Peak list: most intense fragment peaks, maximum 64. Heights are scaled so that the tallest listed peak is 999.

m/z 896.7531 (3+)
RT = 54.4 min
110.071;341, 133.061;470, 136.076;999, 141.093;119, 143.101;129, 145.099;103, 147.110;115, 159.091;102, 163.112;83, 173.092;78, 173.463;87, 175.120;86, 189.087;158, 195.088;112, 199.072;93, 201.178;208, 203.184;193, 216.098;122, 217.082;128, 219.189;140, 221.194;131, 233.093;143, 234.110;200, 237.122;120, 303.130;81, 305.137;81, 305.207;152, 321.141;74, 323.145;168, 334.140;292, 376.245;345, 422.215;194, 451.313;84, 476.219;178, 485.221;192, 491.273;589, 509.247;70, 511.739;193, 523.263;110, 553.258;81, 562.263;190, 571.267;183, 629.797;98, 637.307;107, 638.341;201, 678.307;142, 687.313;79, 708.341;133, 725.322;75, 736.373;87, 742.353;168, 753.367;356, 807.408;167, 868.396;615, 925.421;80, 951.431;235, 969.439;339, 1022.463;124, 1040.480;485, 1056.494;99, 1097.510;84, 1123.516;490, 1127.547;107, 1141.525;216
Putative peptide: [iTRAQ8plex]-ADFDDTATYSAVATNVHGQVSTN (99%)
Formula: C107[13C]7H174N31[15N]O43
Precursor error: -9.0 ppm
Specificity: one end was not made by the enzyme
Stretches of unproven order: Y9-V12, T14-V16, H17-V20
Assigned peaks: immonium H 110.071, y1 133.061, immonium Y 136.076, int TA 173.092, int ST 189.087, int HG 195.088, y2-H2O 216.098, y2-NH3 217.082, y2 234.110, y3-H2O 303.130, y3 321.141, int HGQ 323.145, b1 376.245, int VHGQ 422.215, b2 491.273, b3 638.341, y7-NH3 725.322, y7 742.353, b4 753.367, b5 868.396, b6-H2O 951.431, b6 969.439, b7-H2O 1022.463, b7 1040.480, y10 1056.494, b8-H2O 1123.516, y11 1127.547, b8 1141.525

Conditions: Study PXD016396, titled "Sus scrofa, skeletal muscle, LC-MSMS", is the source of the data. Sample origin: Sus scrofa domesticus. Conditions of this sample: run type: fraction series; strain: Duroc x Landrace x Large White crossbred; material: longissimus dorsi skeletal muscle; multiplexed diets: control (1.31% lysine), lysine deficiency (0.83% lysine), lysine rescue, pooled reference; fraction: 12. Digested with trypsin. MS instrument: Orbitrap Fusion | fragmentation: HCD.